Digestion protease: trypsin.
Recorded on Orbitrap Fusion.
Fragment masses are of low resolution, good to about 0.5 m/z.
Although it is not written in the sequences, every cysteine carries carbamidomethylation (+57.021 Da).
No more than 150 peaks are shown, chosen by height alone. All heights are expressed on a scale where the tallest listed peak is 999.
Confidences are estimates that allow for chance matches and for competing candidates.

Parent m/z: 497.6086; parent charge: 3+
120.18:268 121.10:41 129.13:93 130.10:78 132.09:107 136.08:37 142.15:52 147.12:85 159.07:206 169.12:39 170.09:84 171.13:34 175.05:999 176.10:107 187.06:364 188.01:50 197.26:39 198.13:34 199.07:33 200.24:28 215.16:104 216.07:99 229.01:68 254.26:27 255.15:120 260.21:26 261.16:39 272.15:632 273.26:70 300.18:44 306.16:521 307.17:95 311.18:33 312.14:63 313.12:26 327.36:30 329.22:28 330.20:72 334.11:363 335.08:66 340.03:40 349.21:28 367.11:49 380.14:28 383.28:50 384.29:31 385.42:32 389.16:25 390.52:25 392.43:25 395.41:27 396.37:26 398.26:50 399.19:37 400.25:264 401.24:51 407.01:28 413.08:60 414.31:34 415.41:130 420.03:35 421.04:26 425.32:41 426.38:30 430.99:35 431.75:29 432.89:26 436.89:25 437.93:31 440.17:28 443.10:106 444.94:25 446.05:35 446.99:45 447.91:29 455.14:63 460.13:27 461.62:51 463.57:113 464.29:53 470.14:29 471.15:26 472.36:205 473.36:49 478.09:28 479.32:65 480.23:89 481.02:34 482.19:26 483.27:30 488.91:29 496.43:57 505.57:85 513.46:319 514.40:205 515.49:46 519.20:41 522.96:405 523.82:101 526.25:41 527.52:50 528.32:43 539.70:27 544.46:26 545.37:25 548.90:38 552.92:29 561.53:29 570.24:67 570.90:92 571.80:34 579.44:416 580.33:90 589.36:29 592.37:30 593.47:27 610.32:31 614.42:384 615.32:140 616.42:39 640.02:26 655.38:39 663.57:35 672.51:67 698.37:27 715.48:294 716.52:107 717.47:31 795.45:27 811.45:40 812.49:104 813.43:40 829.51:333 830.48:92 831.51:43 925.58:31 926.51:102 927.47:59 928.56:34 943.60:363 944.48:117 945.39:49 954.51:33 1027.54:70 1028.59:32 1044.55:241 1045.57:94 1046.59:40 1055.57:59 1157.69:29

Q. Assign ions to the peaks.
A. y_1 = 175.05 | y_2 = 272.15 | a_2 = 306.16 | y_10++ = 579.44 | y_9++ = 522.96 | y_5 = 614.42 | b_2 = 334.11 | y_8 = 943.60 | y_7 = 829.51 | y_4 = 513.46 | y_6 = 715.48 | imm F = 120.18 | y_3 = 400.25 | y_9 = 1044.55 | imm W = 159.07 | y_8++ = 472.36 | y_5 isotope = 615.32 | y_7++ = 415.41 | y_2-NH3 = 255.15 | y_8 isotope = 944.48 | y_6 isotope = 716.52 | y_7-NH3 = 812.49 | y_8-NH3 = 926.51 | y_9 isotope = 1045.57 | y_7 isotope = 830.48 | y_8-NH3 isotope = 927.47 | y_3 isotope = 401.24 | y_7-NH3 isotope = 813.43 | y_10 = 1157.69

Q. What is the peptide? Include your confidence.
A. FWLTNNTTIKPR
Reliability: confident

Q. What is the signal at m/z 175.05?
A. m/z 175.05, ion y_1, the last residue (R), charge 1+.

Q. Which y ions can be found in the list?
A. y1, y2, y3, y4, y5, y6, y7, y8, y9 and y10.

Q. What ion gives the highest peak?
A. The ion observed at m/z 175.05 is y_1. It represents the last residue (R), charge 1+.